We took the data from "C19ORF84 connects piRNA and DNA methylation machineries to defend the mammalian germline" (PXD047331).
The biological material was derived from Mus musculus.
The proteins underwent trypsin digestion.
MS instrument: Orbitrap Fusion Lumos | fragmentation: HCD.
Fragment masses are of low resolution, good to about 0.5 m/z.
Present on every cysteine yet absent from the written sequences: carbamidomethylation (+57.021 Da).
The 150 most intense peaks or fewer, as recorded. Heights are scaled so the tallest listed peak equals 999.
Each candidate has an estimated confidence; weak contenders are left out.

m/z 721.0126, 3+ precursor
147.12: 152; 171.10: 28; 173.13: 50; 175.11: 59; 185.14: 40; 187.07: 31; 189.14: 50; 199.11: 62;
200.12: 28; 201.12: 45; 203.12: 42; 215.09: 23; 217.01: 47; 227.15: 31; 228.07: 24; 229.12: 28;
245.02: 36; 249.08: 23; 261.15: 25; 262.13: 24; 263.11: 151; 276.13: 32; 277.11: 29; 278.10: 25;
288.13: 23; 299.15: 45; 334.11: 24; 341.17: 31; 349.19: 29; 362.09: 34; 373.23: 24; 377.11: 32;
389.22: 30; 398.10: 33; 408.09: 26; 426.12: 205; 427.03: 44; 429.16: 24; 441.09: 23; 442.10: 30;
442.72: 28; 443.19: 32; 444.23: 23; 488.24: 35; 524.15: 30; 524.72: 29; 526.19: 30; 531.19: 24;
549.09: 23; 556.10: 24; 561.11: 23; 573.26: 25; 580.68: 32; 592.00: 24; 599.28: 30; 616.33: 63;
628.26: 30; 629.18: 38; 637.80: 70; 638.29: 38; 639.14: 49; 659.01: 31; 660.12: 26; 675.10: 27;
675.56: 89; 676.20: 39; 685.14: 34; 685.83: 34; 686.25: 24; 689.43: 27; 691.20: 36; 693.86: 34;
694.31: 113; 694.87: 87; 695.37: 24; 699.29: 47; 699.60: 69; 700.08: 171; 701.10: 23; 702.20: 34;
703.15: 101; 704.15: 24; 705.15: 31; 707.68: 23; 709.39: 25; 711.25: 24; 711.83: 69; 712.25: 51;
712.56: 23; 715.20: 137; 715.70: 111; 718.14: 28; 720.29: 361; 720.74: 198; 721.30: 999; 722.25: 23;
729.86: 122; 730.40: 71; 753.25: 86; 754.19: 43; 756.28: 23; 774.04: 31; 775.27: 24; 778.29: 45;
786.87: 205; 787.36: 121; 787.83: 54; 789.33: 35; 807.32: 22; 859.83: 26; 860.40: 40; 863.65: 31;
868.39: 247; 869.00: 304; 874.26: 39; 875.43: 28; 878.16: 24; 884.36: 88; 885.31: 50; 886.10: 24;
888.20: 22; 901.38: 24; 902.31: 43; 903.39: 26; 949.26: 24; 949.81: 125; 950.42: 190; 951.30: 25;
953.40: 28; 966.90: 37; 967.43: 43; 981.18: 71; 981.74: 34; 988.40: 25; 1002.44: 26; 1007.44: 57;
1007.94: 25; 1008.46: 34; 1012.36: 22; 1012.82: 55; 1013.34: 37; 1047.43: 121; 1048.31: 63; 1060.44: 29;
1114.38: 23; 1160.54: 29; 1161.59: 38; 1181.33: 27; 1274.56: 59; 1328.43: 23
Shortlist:
1. M[+15.9949]DYYNALNLYMHQVLTR (0.99)
Precursor mass error: +1.3 ppm
Intensity explained: 30%
Backbone bonds with an ion: 16 of 16
Protein match: F-box only protein 21 (Fbxo21, Q8VDH1)
Stretches of unproven order: none
Ion assignments: 175.11 y1 +R; 276.13 y2 +T; 389.22 y3 +L; 488.24 y4 +V; 616.33 y5 +Q; 753.25 y6 +H; 884.36 y7 +M; 1047.43 y8 +Y; 524.15 y8²⁺; 1160.54 y9 +L; 580.68 y9²⁺; 1274.56 y10 +N; 637.80 y10²⁺; 694.31 y11²⁺ +L; 729.86 y12²⁺ +A; 786.87 y13²⁺ +N; 868.39 y14²⁺ +Y; 950.42 y15²⁺ +Y; 1007.44 y16²⁺ +D; 263.11 b2 +M[+15.9949]D; 426.12 b3 +Y; 703.15 b5 +YN; 1114.38 b9; 639.14 b10²⁺ +Y; 408.09 b3-H2O; 756.28 b6-H2O; 398.10 a3; 561.11 a4; 715.20 parent-H2O³⁺; 427.03 b3 M+1; 704.15 b5 M+1; 754.19 y6 M+1; 885.31 y7 M+1; 1048.31 y8 M+1